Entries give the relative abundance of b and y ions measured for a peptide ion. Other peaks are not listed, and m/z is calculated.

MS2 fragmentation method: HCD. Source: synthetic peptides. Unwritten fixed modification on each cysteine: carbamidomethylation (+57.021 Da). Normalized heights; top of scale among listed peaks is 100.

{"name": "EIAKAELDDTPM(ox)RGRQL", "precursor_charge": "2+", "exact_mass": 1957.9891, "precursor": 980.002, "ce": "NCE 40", "m_z": [243.1339,314.1711,416.2616,442.2660,473.2831,487.7636,513.3031,629.3842,642.3457,755.4298,776.4196,870.4567,985.4836], "int": [94,38,14,40,69,12,100,29,32,21,14,32,35], "ann": ["b2","b3","y3","b4","y4","y8(2+)","b5","y5","b6","b7","y6","b8","b9"]}

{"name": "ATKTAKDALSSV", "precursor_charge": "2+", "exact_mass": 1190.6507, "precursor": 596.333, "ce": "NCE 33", "m_z": [118.0863,173.0921,205.1183,292.1503,301.1870,358.7005,394.2191,402.2347,405.2344,446.2427,450.7611,473.2718,476.2715,494.2771,510.2902,537.7931,560.8140,591.2985,601.3668,716.3937,719.3934,787.4308,790.4305,891.4782,900.5149,987.5469,1019.5732,1074.5790], "int": [28,27,100,25,15,2,9,21,3,1,6,16,4,11,24,10,8,2,10,11,13,20,25,57,46,32,21,8], "ann": ["y1","b2","y2","y3","b3","b7(2+)","b8(2+)","b4","y4","y9(2+)","b9(2+)","b5","y5","b10(2+)","y10(2+)","b11(2+)","y11(2+)","y6","b6","b7","y7","b8","y8","y9","b9","b10","y10","b11"]}

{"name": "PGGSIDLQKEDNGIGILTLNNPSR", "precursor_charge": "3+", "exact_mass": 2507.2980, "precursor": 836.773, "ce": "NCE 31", "m_z": [155.0815,175.1190,212.1030,262.1510,299.1350,359.2037,412.2191,473.2467,527.2460,587.2896,640.3301,656.3124,700.3737,768.3887,801.4213,896.4836,914.5054,961.5151,1027.5895,1084.6110,1206.1299], "int": [20,22,17,14,19,25,7,10,31,43,11,18,39,24,100,14,99,9,15,88,15], "ann": ["b2","y1","b3","y2","b4","y3","b5","y4","b6","y5","b7","b13(2+)","y6","b8","y7","b9","y8","b19(2+)","y9","y10","y23(2+)"]}

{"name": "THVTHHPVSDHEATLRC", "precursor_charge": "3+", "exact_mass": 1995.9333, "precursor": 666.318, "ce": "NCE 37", "m_z": [179.0485,239.1139,338.1823,443.7136,556.2676,620.3185,642.8037,711.3331,749.3610,830.3865,886.4200,1088.4789,1284.6001], "int": [30,100,36,27,16,33,40,17,23,15,37,24,60], "ann": ["y1","b2","b3","y7(2+)","b10(2+)","y5","y11(2+)","y12(2+)","y6","y14(2+)","y7","y9","y11"]}

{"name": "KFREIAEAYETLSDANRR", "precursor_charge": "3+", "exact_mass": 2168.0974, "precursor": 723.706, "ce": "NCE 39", "m_z": [166.1137,175.1190,258.6537,316.1672,359.6832,373.2214,416.2252,432.2718,437.7427,466.7491,473.2613,516.3001,531.2703,554.7929,561.3143,612.8020,631.3270,648.3206,674.3984,712.8419,718.3591,745.4355,748.3604,804.9025,831.4431,869.4238,874.4781,932.4908,945.5153,1108.5786,1237.6212], "int": [4,100,77,5,7,5,8,7,10,17,17,17,4,8,5,5,6,8,5,4,19,9,10,4,4,6,25,4,27,7,5], "ann": ["y2(2+)","y1","y4(2+)","y5(2+)","y6(2+)","b6(2+)","y7(2+)","b3","b7(2+)","y8(2+)","b8(2+)","y4","y9(2+)","b9(2+)","b4","y10(2+)","y5","y11(2+)","b5","y12(2+)","y6","b6","y13(2+)","y14(2+)","y7","y15(2+)","b7","y8","b8","b9","b10"]}

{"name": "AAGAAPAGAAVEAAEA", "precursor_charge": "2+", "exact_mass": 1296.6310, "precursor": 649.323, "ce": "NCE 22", "m_z": [143.0815,200.1030,219.0975,271.1401,290.1347,342.1772,361.1718,439.2299,490.2144,510.2671,567.2885,589.2828,638.3256,660.3199,709.3628,731.3570,788.3785,808.4312,937.4738,956.4683,1008.5109,1027.5055,1079.5480,1208.5906], "int": [12,10,51,40,20,100,11,6,15,12,8,7,33,12,21,1,3,31,46,42,57,8,66,2], "ann": ["b2","b3","y2","b4","y3","b5","y4","b6","y5","b7","b8","y6","b9","y7","b10","y8","y9","b11","b12","y11","b13","y12","b14","b15"]}

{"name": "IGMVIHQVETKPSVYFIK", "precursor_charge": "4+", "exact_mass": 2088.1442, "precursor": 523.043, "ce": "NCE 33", "m_z": [147.1128,171.1128,204.1363,260.1969,302.1533,401.2217,407.2653,427.2445,474.2588,491.2920,525.9558,541.8159,563.6505,570.3286,596.6733,640.3535,651.3647,655.8714,659.3607,669.3970,710.8845,719.9006,756.4291,779.4233,788.4301,844.9722,853.4818,915.4846,981.5768,1007.5342,1082.6245,1211.6670,1310.7355,1438.7941], "int": [45,20,2,14,4,6,12,40,2,5,17,3,13,12,9,8,6,7,38,7,10,15,17,6,51,25,100,3,4,4,7,7,7,5], "ann": ["y1","b2","y3(2+)","y2","b3","b4","y3","y7(2+)","b13(3+)","y8(2+)","y13(3+)","y9(2+)","y14(3+)","y4","y15(3+)","y16(3+)","b6","y11(2+)","y17(3+)","y5","b13(2+)","y12(2+)","y6","b7","y13(2+)","y14(2+)","y7","b16(2+)","y8","b9","y9","y10","y11","y12"]}